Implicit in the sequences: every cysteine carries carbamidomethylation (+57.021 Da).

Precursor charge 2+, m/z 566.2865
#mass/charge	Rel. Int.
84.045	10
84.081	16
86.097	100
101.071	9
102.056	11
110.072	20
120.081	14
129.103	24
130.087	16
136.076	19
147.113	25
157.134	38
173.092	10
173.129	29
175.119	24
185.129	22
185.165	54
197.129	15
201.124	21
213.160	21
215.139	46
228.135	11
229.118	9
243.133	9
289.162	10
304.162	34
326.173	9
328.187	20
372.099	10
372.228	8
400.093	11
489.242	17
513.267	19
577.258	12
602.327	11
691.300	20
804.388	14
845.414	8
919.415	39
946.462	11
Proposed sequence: VLDLNASDER (almost certain)
Calculated mass: 1130.5568 Da; Precursor mass error: +1.5 ppm; From protein: Replication factor C subunit 4 (rfc-4, P53016); Position in protein: 82-91; Protein's organism: Caenorhabditis elegans; Precursor neutral mass: 1130.558 Da; Order not fixed by the main ion series: V1-L2, A6-D8
Fragment matches:
84.045 imm E-H2O
86.097 imm L/I
102.056 imm E
175.119 y(1)+
185.165 a(2)+
201.124 internal LD-CO
213.160 b(2)+
228.135 internal LN
229.118 internal LD
304.162 y(2)+
328.187 b(3)+
577.258 y(5)+
691.300 y(6)+
804.388 y(7)+
919.415 y(8)+

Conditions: The study's record names Caenorhabditis elegans and Homo sapiens. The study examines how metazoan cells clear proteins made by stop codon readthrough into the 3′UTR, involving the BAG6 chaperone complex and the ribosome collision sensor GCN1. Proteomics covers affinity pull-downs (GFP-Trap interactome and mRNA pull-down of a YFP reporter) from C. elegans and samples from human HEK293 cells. Protease for the digest: trypsin. Fragment spectra were generated by HCD and measured on Q Exactive HF.